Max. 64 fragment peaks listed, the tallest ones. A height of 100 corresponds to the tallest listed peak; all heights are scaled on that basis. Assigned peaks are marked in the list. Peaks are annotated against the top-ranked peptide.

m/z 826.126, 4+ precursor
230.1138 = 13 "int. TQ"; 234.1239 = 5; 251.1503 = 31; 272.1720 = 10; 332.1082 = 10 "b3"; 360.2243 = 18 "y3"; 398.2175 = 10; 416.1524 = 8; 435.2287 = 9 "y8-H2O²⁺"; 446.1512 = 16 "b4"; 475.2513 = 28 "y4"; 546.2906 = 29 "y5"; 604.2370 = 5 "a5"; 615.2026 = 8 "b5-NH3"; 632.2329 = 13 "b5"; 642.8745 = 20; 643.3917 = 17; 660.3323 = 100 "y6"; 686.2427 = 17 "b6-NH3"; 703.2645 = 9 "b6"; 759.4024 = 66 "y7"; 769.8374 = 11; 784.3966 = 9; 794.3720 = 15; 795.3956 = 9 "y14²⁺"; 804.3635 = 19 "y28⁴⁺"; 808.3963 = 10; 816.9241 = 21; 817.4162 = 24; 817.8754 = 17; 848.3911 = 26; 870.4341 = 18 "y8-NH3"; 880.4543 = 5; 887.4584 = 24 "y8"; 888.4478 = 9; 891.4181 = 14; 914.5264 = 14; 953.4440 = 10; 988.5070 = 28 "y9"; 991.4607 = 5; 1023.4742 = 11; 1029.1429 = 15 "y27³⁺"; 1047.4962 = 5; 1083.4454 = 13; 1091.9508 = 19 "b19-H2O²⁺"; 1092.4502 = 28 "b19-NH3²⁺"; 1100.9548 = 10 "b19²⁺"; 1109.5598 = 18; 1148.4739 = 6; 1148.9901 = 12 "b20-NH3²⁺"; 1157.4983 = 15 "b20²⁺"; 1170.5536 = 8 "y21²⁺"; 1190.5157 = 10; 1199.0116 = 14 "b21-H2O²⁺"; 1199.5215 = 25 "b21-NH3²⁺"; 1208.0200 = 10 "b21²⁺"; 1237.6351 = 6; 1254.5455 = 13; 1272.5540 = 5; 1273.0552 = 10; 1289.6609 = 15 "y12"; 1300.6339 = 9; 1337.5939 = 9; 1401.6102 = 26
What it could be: {"SEDNWAMQGKNYSSNHYSTLTQVNADNVK": "99%"}
Modified residues: none
Molecular formula: C139H209N41O51S
Theoretical neutral mass: 3300.4742 Da
Intensity explained: 58%
Cleavages seen: 17 of 28
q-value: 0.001
Measured neutral mass: 3300.475 Da
Order taken from the database: M7-Q8, G9-N15, H16-Y17, S18-T19, N27-K29

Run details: Sample source (organism): Methylocystis hydrogenophila. Sample conditions: strain: SC2; material: cells. enzyme=trypsin. MS used: Q Exactive.